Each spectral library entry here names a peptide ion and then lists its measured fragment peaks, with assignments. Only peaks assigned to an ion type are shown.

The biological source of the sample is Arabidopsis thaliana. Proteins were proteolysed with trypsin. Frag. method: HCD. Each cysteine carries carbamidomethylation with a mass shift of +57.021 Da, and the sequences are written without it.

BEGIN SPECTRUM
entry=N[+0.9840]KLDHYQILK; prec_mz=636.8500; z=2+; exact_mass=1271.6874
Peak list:
110.071;26 [immonium H] | 129.102;100 [y(1)-H2O] | 130.086;31 [y(1)-NH3] | 136.076;19 [immonium Y] | 147.113;41 [y(1)] | 226.119;30 [b(2)-H2O] |
244.129;17 [b(2)] | 260.196;44 [y(2)] | 339.201;7 [b(3)-H2O] | 357.216;5 [b(3)] | 498.249;6 [b(8)-H2O 2+] | 507.257;6 [b(8) 2+] |
544.216;10 [int DHYQ] | 664.402;8 [y(5)] | 772.370;7 [b(6)] | 801.458;21 [y(6)] | 900.424;9 [b(7)] | 1029.576;17 [y(8)]
END SPECTRUM
Probability: 99%